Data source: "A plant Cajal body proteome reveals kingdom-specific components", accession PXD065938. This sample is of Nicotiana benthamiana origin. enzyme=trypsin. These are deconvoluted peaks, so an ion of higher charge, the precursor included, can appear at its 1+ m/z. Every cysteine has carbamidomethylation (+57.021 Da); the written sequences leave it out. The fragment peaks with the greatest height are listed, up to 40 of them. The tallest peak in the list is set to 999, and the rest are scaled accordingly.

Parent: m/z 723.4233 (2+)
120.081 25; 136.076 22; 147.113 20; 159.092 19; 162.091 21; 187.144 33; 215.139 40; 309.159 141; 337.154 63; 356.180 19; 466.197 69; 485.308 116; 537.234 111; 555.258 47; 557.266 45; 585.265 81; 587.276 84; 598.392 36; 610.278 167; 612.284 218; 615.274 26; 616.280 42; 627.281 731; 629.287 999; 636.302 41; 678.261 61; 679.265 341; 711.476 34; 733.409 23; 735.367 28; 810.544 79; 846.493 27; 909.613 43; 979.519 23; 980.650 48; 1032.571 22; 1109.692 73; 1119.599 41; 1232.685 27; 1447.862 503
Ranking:
1) (+26)-FYEAVVLLPLQK (prob. 90%)
Modifications: an acetaldehyde adduct on the N-terminus
Calculated mass: 1444.8330 Da
Precursor mass error: -0.7 ppm
Explained intensity: 21%
Labelled peaks: 309.16 = a2, 485.31 = y4, 537.23 = b4, 810.54 = y7, 1109.69 = y10, 466.20 = b3, 337.15 = b2, 980.65 = y9, 909.61 = y8, 636.30 = b5, 598.39 = y5, 711.48 = y6, 735.37 = b6, 120.08 = Imm-F, 136.08 = Imm-Y, 147.11 = y1